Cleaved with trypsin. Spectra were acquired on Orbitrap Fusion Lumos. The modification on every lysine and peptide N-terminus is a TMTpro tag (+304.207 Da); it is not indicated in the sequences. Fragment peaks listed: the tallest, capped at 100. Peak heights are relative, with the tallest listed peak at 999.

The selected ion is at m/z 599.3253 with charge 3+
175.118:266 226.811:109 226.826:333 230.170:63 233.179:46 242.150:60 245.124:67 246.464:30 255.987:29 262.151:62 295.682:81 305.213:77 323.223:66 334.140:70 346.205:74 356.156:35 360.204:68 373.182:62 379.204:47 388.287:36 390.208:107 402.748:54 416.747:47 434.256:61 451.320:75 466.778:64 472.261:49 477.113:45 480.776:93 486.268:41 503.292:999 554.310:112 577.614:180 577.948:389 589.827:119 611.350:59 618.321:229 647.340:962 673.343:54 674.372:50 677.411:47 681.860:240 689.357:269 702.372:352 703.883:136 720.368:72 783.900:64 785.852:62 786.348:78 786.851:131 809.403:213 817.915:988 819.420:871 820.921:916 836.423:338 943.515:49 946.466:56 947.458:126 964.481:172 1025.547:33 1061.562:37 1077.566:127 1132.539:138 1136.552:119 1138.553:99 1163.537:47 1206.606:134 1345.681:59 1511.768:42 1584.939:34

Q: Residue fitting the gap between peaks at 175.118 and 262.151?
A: Difference 87.033, in line with serine (S) (residue mass 87.032).

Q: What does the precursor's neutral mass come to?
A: 1794.954 Da = 3 × (m/z − 1.00728).

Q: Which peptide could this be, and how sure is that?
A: ERELQFADLQSR [99%]

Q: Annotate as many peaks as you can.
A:
* 503.292 = y4
* 647.340 = b8++
* 702.372 = b3-NH3
* 836.423 = y7
* 689.357 = y6
* 175.118 = y1
* 681.860 = y11++
* 618.321 = y5
* 964.481 = y8
* 703.883 = b9++
* 1206.606 = y10
* 1077.566 = y9
* 947.458 = y8-NH3
* 589.827 = b7++
* 554.310 = b6++
* 390.208 = y3
* 480.776 = b5++
* 295.682 = b2++
* 305.213 = whole tag
* 334.140 = internal FAD
* 360.204 = b3++
* 245.124 = y2-NH3
* 262.151 = y2
* 373.182 = y3-NH3
* 434.256 = b1
* 242.150 = internal LQ
* 1345.681 = y11-NH3
* 946.466 = y8-H2O
* 673.343 = y11-NH3++
* 472.261 = b5-NH3++
* 943.515 = b5-NH3
* 416.747 = b4++
* 486.268 = y4-NH3

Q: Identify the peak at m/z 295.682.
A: Peak at m/z 295.682, assigned b2++: the first 2 residues (ER), charge 2+.

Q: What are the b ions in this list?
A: b1, b2, b3, b4, b5, b6, b7, b8 and b9.

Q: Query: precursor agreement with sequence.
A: Calc. m/z 599.3256, error -0.5 ppm.

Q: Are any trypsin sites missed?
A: 1, on the C-terminal side of R2.